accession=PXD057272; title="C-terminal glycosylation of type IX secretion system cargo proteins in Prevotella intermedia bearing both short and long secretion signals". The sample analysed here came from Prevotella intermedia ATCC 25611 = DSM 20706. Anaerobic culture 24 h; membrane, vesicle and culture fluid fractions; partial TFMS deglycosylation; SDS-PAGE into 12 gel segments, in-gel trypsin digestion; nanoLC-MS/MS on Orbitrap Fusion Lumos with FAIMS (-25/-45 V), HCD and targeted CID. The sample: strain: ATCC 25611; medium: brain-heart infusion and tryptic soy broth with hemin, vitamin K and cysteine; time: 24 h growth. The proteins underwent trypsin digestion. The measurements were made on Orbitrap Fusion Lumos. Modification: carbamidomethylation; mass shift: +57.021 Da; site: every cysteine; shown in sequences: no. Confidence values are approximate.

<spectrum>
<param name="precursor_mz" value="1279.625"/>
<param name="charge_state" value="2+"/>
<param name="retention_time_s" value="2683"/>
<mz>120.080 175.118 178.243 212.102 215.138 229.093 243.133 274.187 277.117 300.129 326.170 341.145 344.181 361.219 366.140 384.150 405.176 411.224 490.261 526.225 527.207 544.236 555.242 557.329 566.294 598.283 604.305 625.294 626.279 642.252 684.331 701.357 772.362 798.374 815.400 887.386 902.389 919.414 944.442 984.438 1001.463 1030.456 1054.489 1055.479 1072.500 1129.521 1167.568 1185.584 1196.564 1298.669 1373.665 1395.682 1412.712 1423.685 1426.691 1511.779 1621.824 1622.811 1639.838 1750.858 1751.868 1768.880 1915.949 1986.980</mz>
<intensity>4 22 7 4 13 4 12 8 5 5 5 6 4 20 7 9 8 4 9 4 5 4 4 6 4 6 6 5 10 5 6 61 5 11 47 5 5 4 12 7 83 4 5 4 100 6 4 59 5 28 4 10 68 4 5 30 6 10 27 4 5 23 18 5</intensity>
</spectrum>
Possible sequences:
* VE(+14.02)TNGGAFEQVNLLAGENPNESVR - 90%
Modifications: methylation on E2
Chemical formula: C108H172N32O40
Neutral mass: 2557.235 Da
Fragment ions:
1072.500,y_10
1001.463,y_9
1412.712,y_13
701.357,y_6
1185.584,y_11
815.400,y_7
1511.779,y_14
1298.669,y_12
1639.838,y_15
1768.880,y_16
175.118,y_1
361.219,y_3
1915.949,y_17
215.138,a_2
243.133,b_2
944.442,y_8
798.374,y_7-NH3
1395.682,y_13-NH3
1622.811,y_15-NH3
626.279,b_7-NH3
490.261,y_4
405.176,internal-FEQ
274.187,y_2
984.438,y_9-NH3
684.331,y_6-NH3
1621.824,y_15-H2O
341.145,internal-ENP
604.305,y_5
1129.521,b_11-NH3
300.129,internal-NGGA
277.117,internal-FE
1054.489,y_10-H2O
1986.980,y_18
1751.868,y_16-NH3
902.389,b_9-NH3
625.294,b_7-H2O
326.170,b_3-H2O
772.362,b_8-H2O
212.102,internal-NP
229.093,internal-NGG
1373.665,b_13
1030.456,b_10-NH3
1167.568,y_11-H2O
1055.479,y_10-NH3
344.181,b_3
555.242,b_6-NH3
919.414,b_9
1750.858,y_16-H2O
120.080,imm F